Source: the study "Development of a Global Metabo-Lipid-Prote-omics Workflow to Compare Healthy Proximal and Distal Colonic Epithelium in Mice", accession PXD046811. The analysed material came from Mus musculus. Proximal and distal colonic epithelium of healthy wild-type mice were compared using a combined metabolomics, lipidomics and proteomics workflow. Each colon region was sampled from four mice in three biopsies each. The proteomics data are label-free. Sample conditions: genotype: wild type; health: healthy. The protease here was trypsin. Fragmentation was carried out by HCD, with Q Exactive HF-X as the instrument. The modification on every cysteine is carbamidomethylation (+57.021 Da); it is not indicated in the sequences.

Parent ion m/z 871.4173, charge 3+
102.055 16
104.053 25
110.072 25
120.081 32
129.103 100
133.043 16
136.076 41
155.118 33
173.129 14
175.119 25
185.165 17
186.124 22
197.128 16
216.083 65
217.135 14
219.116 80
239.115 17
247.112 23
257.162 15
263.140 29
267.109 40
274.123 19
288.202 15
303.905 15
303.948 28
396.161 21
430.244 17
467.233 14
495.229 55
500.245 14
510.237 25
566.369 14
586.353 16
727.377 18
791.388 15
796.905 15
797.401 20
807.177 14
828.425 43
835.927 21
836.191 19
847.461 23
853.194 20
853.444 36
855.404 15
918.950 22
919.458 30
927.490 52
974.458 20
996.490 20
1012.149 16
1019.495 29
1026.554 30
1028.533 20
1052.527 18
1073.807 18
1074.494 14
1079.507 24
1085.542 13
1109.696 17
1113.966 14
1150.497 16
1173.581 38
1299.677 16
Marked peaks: 102.055 -> immonium E | 104.053 -> immonium M | 110.072 -> immonium H | 129.103 -> y_1-H2O | 133.043 -> immonium C(cam) | 136.076 -> immonium Y | 239.115 -> a_2 | 267.109 -> b_2 | 500.245 -> y_4 | 510.237 -> b_9 2+ | 727.377 -> y_6 | 797.401 -> y_13 2+ | 828.425 -> y_7 | 918.950 -> y_15 2+ | 919.458 -> y_15 2+ isotope | 927.490 -> y_8 | 1026.554 -> y_9 | 1150.497 -> b_10 | 1173.581 -> y_20 2+ | 1299.677 -> y_11
Rank 1: HEPPALMNEMYCLVVTVQSHEK
ID confidence: probable
Other contenders: n/a
Modified residues: only the fixed ones
Monoisotopic mass: 2611.2233 Da
Error: +2.6 ppm
Matched intensity: 38%
Bond coverage: 10 of 21
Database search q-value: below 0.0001
Taxon: Mus musculus